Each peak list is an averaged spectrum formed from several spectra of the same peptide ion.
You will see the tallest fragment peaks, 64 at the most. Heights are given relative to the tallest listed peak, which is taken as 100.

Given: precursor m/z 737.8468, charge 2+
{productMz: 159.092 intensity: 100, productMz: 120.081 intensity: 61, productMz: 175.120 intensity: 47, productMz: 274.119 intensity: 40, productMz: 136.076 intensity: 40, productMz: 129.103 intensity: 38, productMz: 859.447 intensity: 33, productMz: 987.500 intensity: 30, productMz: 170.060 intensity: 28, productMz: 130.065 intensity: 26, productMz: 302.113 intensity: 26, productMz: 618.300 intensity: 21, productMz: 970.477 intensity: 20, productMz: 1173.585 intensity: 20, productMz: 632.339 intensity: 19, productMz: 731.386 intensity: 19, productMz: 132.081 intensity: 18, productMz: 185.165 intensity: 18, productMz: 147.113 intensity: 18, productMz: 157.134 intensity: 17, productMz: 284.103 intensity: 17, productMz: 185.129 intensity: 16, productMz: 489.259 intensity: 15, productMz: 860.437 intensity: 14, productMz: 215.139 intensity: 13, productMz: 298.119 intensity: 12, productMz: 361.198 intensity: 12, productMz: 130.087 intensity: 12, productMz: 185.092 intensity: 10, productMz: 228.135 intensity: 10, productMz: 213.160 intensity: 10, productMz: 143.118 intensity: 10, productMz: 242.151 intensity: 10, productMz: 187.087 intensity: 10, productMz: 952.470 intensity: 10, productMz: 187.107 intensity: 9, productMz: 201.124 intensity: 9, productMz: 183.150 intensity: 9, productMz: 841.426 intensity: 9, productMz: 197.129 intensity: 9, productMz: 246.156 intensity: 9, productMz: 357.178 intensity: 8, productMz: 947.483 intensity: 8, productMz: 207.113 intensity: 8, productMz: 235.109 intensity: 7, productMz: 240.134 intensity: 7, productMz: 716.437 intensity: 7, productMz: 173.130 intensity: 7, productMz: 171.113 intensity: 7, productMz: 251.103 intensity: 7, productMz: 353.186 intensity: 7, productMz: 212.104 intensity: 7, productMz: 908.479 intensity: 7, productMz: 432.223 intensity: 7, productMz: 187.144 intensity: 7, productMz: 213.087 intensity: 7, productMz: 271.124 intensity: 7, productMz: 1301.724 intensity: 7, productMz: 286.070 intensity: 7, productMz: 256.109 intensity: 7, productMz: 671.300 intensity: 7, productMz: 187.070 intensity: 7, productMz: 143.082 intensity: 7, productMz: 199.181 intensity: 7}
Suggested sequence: DWWQQIEQWR
Est. probability: 99%
Theoretical neutral mass: 1473.6789 Da
Bond coverage: 8 of 9
Residues the ladder does not order: D1-W2
Assignments: 159.092 Imm-W, 175.120 y(1), 242.151 int(QI), 274.119 a(2), 284.103 b(2)-H2O, 302.113 b(2), 361.198 y(2), 489.259 y(3), 618.300 y(4), 731.386 y(5), 841.426 y(6)-H2O, 859.447 y(6), 860.437 y(6) 13C, 970.477 y(7)-NH3, 987.500 y(7), 1173.585 y(8)

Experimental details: Sample organism: Escherichia coli. Precursors were fragmented using HCD.